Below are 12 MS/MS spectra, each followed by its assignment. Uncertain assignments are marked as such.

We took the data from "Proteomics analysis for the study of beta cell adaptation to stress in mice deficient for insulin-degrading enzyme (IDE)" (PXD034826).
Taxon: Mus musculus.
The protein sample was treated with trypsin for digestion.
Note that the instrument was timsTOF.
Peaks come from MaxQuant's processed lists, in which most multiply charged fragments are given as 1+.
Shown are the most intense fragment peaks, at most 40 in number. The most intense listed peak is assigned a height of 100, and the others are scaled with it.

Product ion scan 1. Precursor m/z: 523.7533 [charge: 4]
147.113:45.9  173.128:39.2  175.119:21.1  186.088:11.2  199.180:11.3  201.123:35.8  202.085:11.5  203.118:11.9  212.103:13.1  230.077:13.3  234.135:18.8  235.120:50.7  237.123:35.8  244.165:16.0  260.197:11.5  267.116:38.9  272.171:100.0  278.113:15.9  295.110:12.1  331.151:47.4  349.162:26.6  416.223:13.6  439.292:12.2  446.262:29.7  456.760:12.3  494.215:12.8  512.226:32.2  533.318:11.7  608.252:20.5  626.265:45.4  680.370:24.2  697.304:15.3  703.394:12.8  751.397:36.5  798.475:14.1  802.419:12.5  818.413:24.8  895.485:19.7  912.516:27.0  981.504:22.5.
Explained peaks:
  147.113 y1
  235.120 b2
  260.197 y2
  331.151 b3-18
  349.162 b3
  494.215 b4-18
  512.226 b4
  608.252 b5-18
  626.265 b5
Putative IDs:
1. HPNYNSWTLDN[+0.9840]DIM[+15.9949]LIK with an M+1 precursor, low, 55%

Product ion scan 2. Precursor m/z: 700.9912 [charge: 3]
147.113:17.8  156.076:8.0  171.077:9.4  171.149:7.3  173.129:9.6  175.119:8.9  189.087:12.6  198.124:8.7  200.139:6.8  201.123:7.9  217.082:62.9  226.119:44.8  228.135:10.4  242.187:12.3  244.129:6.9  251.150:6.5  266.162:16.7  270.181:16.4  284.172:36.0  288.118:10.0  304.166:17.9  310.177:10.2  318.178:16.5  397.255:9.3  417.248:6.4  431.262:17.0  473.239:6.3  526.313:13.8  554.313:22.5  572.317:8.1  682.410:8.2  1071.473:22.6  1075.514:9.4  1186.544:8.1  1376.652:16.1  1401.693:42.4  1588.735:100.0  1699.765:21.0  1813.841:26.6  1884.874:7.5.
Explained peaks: -
Putative IDs: no peptide assigned

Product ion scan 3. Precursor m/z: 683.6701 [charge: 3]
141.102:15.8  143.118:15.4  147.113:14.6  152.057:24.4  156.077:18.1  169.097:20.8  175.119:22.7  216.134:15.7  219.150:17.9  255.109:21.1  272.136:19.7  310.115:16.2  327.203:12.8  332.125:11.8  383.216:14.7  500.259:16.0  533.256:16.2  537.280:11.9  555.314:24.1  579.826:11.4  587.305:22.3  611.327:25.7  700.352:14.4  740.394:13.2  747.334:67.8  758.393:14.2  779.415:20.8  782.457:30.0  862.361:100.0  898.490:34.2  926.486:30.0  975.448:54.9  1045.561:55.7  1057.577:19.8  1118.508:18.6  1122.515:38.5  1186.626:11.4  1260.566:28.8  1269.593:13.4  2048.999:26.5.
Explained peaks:
  141.102 internal-PA-28
  169.097 internal-PA
  175.119 y1
  255.109 b2-17
  272.136 b2
  383.216 y3
  537.280 b9(2+)
  587.305 y5
  611.327 b5
  747.334 y6
  779.415 b7
  862.361 y7
  898.490 a8
  926.486 b8
  975.448 y8
  1122.515 y9
  1269.593 y10
Putative IDs:
1. DRPNKPAFFIDC[+57.0215]GFHAR with an M+1 precursor, high, 99%
Chemical formula: C92H134N28O24S; Calculated monoisotopic mass: 2046.9846 Da; Cleavages seen: 10 of 16; Residues the ladder does not order: D1-R2, P3-K5, P6-A7, G13-F14, H15-A16

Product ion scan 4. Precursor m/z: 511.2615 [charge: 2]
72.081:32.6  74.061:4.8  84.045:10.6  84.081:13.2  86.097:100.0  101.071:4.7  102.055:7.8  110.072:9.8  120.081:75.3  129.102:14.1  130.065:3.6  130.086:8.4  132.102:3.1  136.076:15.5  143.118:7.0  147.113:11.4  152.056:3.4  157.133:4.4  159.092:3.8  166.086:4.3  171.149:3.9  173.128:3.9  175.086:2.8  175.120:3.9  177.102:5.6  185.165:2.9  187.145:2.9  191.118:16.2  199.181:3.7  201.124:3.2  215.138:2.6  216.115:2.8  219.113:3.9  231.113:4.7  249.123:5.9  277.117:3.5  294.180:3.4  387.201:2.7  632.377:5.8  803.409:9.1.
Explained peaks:
  74.061 imm. T
  84.081 imm. K-17
  120.081 imm. F
  129.102 y1-18
  130.086 y1-17
  147.113 y1
  191.118 a2
  219.113 b2
  294.180 y2
  803.409 y6
Putative IDs:
1. AFFNTFFK, low, 45%

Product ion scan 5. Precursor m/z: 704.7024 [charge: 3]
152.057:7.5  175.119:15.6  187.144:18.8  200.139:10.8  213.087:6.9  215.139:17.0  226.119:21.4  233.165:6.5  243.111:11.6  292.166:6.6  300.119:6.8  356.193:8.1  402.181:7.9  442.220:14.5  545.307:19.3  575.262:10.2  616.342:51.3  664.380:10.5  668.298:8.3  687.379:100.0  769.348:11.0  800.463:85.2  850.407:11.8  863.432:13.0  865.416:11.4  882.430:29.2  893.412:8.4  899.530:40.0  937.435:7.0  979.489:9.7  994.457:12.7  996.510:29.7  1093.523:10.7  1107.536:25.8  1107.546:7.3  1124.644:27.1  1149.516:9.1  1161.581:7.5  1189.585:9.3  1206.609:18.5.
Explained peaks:
  175.119 y1
  850.407 b7
  937.435 b8
  994.457 b9
Putative IDs:
1. [+57.0215]-IAREEHGSGKMAVISGVGTR, very low, 20%
2. IAREEH[+57.0215]GSGKMAVISGVGTR, very low, 5%
Same sequence; the site is what is uncertain.

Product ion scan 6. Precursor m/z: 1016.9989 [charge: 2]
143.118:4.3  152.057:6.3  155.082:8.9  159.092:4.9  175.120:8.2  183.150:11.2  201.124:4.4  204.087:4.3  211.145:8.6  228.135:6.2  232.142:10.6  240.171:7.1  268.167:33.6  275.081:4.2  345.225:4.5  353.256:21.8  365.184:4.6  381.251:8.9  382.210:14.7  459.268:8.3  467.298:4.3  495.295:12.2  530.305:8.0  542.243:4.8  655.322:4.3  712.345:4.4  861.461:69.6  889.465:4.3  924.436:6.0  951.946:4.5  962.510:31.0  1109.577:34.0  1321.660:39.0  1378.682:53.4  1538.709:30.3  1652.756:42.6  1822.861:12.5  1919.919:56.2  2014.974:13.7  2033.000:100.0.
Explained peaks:
  155.082 internal-PG
  175.120 y1
  183.150 a2
  211.145 b2
  228.135 internal-IN
  232.142 y2
  240.171 a3
  268.167 b3
  275.081 internal-NC[+57.0215]
  345.225 y3
  353.256 a4
  381.251 b4
  382.210 internal-PGIN
  459.268 y4
  467.298 a5
  495.295 b5
  530.305 y5
  542.243 internal-PGINC[+57.0215]
  655.322 b6
  712.345 b7
  861.461 y8
  924.436 b9
  951.946 y18-17(2+)
  962.510 y9
  1109.577 y10
  1321.660 y12
  1378.682 y13
  1538.709 y14
  1652.756 y15
  1822.861 y17
  1919.919 y18
  2033.000 p
Putative IDs:
1. LPGINC[+57.0215]GPDFTPSFANLGR, high, 99%
Chemical formula: C90H137N25O27S; Calculated monoisotopic mass: 2031.9836 Da; Cleavages seen: 15 of 18; Residues the ladder does not order: P8-D9, P12-F14

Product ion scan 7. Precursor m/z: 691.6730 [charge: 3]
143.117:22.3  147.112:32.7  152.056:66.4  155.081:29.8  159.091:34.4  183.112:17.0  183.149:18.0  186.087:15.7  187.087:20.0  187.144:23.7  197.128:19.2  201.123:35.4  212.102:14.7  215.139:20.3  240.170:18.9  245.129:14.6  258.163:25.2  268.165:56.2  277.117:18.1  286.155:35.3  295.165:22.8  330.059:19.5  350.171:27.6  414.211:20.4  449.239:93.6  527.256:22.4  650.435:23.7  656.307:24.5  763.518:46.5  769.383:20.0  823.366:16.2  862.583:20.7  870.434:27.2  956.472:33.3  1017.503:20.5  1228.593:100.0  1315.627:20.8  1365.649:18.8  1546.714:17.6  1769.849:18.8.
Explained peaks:
  147.112 y1
  159.091 imm. W
  258.163 a2
  286.155 b2
  414.211 b3
  527.256 y4
  656.307 y5
  769.383 y6
  870.434 y7
  1017.503 y8
  1228.593 y10
  1315.627 y11
  1546.714 y14
  1769.849 y16-18
Putative IDs:
1. VWQLGSSSPNFTLEGH[+57.0215]EK, low, 55%
2. VWQLGSSSPNFTLEGHE[+57.0215]K, very low, 20%
Same sequence; the site is what is uncertain.

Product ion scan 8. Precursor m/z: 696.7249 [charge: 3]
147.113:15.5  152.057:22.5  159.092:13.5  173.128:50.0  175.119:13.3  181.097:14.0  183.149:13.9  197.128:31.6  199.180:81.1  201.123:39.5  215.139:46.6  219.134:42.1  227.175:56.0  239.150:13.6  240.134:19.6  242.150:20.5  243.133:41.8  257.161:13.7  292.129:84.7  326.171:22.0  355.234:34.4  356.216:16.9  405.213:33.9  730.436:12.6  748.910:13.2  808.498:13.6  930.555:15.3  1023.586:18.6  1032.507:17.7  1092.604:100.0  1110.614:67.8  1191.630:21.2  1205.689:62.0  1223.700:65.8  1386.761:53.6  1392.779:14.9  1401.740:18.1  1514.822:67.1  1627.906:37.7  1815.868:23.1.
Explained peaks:
  199.180 a2
  201.123 y2-18
  215.139 internal-IE-28
  219.134 y2
  227.175 b2
  242.150 internal-LQ
  243.133 internal-IE
  257.161 internal-QK
  292.129 internal-YQ
  326.171 internal-PLD
  355.234 b3
  356.216 internal-LIE
  405.213 internal-IYQ
  748.910 b13-18(2+)
  808.498 b7
  1023.586 b9
  1092.604 b10-18
  1110.614 b10
  1205.689 b11-18
  1223.700 b11
  1386.761 b12
  1514.822 b13
  1627.906 b14
Putative IDs:
1. LLQKPLDSQSIYQLIEIS, high, 99%
Chemical formula: C95H158N22O30; Calculated monoisotopic mass: 2087.1514 Da; Cleavages seen: 10 of 17; Residues the ladder does not order: K4-D7, S8-Q9, I15-E16, I17-S18

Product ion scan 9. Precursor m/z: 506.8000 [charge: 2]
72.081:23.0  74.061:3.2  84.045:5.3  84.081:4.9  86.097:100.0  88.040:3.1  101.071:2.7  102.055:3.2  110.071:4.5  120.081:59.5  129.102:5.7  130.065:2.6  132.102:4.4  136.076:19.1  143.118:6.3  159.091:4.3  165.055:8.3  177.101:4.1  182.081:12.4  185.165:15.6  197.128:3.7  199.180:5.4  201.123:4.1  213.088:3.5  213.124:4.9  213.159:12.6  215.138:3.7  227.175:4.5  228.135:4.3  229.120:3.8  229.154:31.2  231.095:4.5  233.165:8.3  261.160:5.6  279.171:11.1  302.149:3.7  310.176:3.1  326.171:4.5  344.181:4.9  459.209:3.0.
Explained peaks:
  72.081 imm. V
  74.061 imm. T
  84.045 imm. E-18
  86.097 imm. L/I
  88.040 imm. D
  102.055 imm. E
  132.102 y1
  185.165 a2
  197.128 internal-IT-18
  199.180 internal-II-28
  201.123 internal-ID-28
  213.088 internal-DP
  213.159 b2
  215.138 internal-IT
  227.175 internal-II
  229.120 internal-ID
  229.154 y2
  231.095 internal-TE
  326.171 y3-18
  344.181 y3
  459.209 internal-TEID
Putative IDs:
1. VIITEIDPI, fairly high, 95%
Chemical formula: C47H81N9O15; Calculated monoisotopic mass: 1011.5852 Da; Cleavages seen: 4 of 8; Residues the ladder does not order: V1-I2, I3-I6

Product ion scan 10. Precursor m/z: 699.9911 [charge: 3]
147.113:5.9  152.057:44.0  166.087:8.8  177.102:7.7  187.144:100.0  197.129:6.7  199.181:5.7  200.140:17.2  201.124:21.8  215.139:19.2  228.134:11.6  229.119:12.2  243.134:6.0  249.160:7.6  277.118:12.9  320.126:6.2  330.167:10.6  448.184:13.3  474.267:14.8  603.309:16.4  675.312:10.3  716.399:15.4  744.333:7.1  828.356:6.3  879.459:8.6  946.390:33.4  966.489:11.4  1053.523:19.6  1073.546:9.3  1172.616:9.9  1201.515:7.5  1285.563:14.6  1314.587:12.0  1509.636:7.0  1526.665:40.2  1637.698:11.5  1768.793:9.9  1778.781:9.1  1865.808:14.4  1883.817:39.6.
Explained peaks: -
Putative IDs: unidentified

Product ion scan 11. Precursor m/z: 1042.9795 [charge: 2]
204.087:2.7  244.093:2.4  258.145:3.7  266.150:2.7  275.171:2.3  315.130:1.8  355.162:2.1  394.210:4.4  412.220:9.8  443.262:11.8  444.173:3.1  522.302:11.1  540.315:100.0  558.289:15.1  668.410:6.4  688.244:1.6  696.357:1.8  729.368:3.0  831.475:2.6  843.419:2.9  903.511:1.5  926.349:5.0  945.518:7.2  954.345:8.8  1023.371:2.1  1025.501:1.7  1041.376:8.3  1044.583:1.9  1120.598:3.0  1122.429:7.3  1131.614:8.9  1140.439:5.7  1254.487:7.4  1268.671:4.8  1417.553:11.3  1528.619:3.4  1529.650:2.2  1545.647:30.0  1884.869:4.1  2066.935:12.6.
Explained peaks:
  244.093 internal-EN
  258.145 y2-17
  266.150 internal-PPA
  275.171 y2
  315.130 b3
  394.210 internal-PPAQ
  443.262 y4
  444.173 b4
  540.315 y5
  668.410 y6
  688.244 b6
  831.475 y7
  926.349 a8
  945.518 y8
  954.345 b8
  1023.371 b9-18
  1041.376 b9
  1044.583 y9
  1122.429 b10-18
  1131.614 y10
  1140.439 b10
  1254.487 b11
  1268.671 y11
  1417.553 b12
  1528.619 b13-17
  1545.647 b13
  1884.869 y16
Putative IDs:
1. AENEEDEHSVNYKPPAQK, high, 99%
Chemical formula: C88H133N25O34; Calculated monoisotopic mass: 2083.9447 Da; Cleavages seen: 13 of 17; Residues the ladder does not order: A1-E2, E5-D6, P15-A16, Q17-K18

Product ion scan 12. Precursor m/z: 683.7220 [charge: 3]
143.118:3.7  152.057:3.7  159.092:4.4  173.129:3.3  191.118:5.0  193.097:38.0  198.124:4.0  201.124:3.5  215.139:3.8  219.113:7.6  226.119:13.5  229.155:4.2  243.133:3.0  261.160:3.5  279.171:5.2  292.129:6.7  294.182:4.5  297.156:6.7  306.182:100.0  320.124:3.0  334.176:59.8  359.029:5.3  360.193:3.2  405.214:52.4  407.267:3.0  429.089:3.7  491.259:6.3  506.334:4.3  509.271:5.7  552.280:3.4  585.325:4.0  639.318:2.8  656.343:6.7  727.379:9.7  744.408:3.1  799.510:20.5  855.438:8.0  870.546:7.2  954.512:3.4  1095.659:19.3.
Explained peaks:
  198.124 a2
  226.119 b2
  294.182 y2
  297.156 internal-PQA
  334.176 internal-SVF
  405.214 internal-SVFA
  407.267 internal-PPVL
  491.259 b5-18
  506.334 y4
  509.271 b5
  656.343 b6
  727.379 b7
  799.510 y7
  855.438 b8
  870.546 y8
  954.512 b9
  1095.659 y10
Putative IDs:
1. [+57.0215]-APPSVFAQVPQAPPVLVFK, medium, 70%